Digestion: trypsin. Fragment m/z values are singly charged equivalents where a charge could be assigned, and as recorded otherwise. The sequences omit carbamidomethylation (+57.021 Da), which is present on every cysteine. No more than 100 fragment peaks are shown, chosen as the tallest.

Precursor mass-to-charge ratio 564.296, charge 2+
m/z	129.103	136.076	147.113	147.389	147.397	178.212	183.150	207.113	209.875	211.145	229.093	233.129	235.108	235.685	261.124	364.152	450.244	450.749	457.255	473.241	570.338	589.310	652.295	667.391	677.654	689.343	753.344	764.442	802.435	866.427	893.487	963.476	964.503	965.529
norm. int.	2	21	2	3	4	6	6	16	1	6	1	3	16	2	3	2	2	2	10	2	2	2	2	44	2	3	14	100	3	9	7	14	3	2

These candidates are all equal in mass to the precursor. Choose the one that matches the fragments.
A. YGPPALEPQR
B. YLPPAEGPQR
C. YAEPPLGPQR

Answer: C (YAEPPLGPQR). b and y ions matched to peaks: 1 for A, 2 for B and 7 for C.

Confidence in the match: very strong, 99%
Peak assignments:
457.255  y4
570.338  y5
667.391  y6
764.442  y7
893.487  y8
235.108  b2
364.152  b3
207.113  a2
183.150  PL-CO internal
211.145  PL internal
136.076  Y immonium